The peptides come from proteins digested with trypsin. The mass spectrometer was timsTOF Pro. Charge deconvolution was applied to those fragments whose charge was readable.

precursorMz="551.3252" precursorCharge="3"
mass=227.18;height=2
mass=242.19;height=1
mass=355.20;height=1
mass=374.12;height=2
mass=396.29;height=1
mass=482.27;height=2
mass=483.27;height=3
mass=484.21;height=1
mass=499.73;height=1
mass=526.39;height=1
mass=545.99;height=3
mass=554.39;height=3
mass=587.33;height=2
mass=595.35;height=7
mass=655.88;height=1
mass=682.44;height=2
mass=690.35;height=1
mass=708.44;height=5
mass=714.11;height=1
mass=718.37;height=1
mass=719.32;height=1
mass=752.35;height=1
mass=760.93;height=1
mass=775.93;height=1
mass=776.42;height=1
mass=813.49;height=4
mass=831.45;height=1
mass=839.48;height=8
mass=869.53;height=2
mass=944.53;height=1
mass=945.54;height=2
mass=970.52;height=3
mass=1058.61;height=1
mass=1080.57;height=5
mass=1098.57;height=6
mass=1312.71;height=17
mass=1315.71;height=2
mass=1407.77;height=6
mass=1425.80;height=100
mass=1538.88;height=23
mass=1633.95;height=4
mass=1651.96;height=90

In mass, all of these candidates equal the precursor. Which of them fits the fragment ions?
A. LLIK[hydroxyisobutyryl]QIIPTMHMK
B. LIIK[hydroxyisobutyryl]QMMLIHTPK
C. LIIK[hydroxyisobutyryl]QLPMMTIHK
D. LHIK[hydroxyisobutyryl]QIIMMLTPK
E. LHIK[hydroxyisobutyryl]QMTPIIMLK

B, which is LIIK[hydroxyisobutyryl]QMMLIHTPK. b and y ion matches: 8 for A, 14 for B, 8 for C, 1 for D and 1 for E.

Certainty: 90%
Explained peaks:
- y11, 1425.80
- parent, 1651.96
- y12, 1538.88
- y10, 1312.71
- y7, 839.48
- y5, 595.35
- y11-H2O, 1407.77
- y9, 1098.57
- y6, 708.44
- y9-H2O, 1080.57
- b6, 813.49
- y8, 970.52
- b4, 554.39
- y4, 482.27
- b5, 682.44
- b2, 227.18
- b7, 944.53
- y12-H2O++, 760.93
- a4, 526.39